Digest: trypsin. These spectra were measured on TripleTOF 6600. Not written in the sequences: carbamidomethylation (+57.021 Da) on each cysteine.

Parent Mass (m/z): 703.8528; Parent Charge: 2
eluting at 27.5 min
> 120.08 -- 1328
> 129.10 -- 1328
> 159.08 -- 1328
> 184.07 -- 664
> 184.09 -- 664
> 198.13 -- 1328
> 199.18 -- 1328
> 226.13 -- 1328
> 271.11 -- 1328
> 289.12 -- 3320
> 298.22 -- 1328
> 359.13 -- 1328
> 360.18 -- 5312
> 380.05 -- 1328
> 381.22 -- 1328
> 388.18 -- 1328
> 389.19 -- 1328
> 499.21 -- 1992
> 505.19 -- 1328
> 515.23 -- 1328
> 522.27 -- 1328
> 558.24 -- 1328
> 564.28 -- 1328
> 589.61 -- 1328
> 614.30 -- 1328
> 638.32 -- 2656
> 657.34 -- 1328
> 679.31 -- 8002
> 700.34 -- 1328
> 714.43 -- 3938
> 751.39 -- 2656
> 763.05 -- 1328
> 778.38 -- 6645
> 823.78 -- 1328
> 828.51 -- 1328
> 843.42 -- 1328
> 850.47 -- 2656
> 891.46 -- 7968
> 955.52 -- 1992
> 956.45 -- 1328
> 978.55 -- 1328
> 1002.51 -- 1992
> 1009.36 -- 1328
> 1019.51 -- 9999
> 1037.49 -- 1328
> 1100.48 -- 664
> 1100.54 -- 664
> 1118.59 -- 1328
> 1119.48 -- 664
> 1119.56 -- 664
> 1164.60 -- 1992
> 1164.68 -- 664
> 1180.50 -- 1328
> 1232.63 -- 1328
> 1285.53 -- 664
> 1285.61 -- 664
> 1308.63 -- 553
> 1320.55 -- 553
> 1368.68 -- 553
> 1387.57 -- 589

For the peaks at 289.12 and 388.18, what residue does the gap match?
Observed 99.06, residue mass 99.07, matched to valine (V).

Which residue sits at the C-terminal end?
K = lysine.

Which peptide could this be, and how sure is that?
SSNVQLVDGSSWK [99%]

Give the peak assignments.
mz,ion
289.12,b3
388.18,b4
499.21,b5-NH3
564.28,y5
679.31,y6
778.38,y7
843.42,b8
891.46,y8
1002.51,y9-NH3
1019.51,y9
1118.59,y10
1232.63,y11